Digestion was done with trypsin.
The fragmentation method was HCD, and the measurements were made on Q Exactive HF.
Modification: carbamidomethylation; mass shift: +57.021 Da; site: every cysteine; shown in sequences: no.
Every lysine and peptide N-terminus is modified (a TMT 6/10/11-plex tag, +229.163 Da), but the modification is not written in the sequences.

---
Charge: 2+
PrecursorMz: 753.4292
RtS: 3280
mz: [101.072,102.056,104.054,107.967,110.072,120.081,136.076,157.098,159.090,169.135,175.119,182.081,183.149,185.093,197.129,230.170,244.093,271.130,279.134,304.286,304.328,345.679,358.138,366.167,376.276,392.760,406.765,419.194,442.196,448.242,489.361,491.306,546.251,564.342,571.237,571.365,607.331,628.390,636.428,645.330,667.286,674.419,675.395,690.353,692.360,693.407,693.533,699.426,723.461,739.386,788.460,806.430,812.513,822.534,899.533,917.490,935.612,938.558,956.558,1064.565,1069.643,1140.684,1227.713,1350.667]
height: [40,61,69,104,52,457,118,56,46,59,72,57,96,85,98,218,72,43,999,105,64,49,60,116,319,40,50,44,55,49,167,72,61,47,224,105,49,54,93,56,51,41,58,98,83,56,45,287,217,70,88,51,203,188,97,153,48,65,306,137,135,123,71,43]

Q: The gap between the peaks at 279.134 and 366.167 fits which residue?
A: A difference of 87.033 is observed; it matches serine (S), residue mass 87.032.

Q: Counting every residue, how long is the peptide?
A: It contains 13 residues.

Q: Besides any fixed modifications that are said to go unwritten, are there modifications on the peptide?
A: No, none to report.

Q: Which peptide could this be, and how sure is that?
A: {"DLLGAISGIASPY": "99%"}

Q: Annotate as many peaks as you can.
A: imm Y = 136.076; y1 = 182.081; whole tag = 230.170; y2 = 279.134; y3 = 366.167; y4-H2O = 419.194; b3 = 571.365; b4 = 628.390; b5 = 699.426; b6 = 812.513; b7 = 899.533; y10-H2O = 917.490; b8-H2O = 938.558; b8 = 956.558; b9 = 1069.643; b10 = 1140.684; b11 = 1227.713

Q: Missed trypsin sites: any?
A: No.

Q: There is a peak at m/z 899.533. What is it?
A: Peak at m/z 899.533, assigned b7: the first 7 residues (DLLGAIS), charge 1+.

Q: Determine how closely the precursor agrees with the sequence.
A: theoretical_mz=753.4243; error=+6.5 ppm.